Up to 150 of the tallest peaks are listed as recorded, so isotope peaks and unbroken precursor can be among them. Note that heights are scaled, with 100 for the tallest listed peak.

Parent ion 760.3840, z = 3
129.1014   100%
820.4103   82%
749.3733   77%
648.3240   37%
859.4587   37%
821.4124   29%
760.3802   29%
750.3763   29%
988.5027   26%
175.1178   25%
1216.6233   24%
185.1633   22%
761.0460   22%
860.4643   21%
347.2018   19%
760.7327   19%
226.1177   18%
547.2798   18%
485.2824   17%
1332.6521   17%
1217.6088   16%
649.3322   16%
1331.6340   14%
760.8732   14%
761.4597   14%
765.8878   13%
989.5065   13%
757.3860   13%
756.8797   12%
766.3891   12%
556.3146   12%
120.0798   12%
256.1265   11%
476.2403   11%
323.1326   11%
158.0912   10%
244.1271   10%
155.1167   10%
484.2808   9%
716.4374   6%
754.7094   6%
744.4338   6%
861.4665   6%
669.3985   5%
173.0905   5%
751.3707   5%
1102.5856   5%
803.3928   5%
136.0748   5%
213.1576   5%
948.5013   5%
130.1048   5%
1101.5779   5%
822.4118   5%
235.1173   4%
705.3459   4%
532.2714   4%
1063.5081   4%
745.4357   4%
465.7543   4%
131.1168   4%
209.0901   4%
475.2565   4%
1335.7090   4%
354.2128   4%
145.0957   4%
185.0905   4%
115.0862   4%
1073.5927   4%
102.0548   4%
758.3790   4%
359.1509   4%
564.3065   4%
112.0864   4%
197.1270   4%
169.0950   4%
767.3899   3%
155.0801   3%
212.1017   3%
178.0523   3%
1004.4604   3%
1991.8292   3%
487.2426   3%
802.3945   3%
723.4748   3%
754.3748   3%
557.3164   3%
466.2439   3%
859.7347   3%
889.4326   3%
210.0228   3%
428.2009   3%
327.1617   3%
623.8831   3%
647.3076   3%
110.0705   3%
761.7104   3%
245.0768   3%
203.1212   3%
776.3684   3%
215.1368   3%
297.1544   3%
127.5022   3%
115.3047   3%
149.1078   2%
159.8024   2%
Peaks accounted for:
175.1178: y1 +R
347.2018: y3 +AT
476.2403: y4 +E
547.2798: y5 +A
648.3240: y6 +T
749.3733: y7 +T
820.4103: y8 +A
948.5013: y9 +K
532.2714: y10^2 +D
213.1576: b2 +VI
484.2808: b4 +DR
744.4338: b6 +FL
859.4587: b7 +D
988.5027: b8 +E
1101.5779: b9 +L
1216.6233: b10 +D
1331.6340: b11 +D
765.8878: b13^2 +KA
158.0912: y1-NH3
802.3945: y8-H2O
803.3928: y8-NH3
465.7543: y9-H2O^2
466.2439: y9-NH3^2
889.4326: y16-H2O^2
756.8797: b13-H2O^2
185.1633: a2
716.4374: a6
1073.5927: a9
754.3748: precursor-H2O^3
754.7094: precursor-NH3^3
760.3802: precursor^3
145.0957: internal AT-CO
155.0801: internal AT-H2O
173.0905: internal AT
244.1271: internal DK
245.0768: internal DE
359.1509: internal DDK
102.0548: imm. E
112.0864: imm. R-NH3
120.0798: imm. F
649.3322: y6 M+1
745.4357: b6 M+1
750.3763: y7 M+1
757.3860: b13-H2O^2 M+1
766.3891: b13^2 M+1
821.4124: y8 M+1
822.4118: y8 M+2
860.4643: b7 M+1
861.4665: b7 M+2
989.5065: b8 M+1
1102.5856: b9 M+1
Best candidate: VIDRFLDELDDKATTAEATR
Confidence: almost certain, 99%
Formula: C97H159N27O36
Calculated monoisotopic mass: 2278.1441 Da
Precursor mass error: -6.1 ppm
Matched intensity: 63%
Protein's organism: Streptomyces coelicolor
Precursor neutral mass: 2278.130 Da
Residues whose order the peaks leave open: V1-I2, D3-R4, F5-L6, A18-T19

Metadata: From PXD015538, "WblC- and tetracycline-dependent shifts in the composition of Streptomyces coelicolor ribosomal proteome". organism=Streptomyces coelicolor A3(2). Experimental condition: strain: A3(2); material: 70S ribosome fraction; genotype: wild type; treatment: untreated. Enzyme: trypsin. For these measurements the instrument was Q Exactive and fragmentation was done by HCD.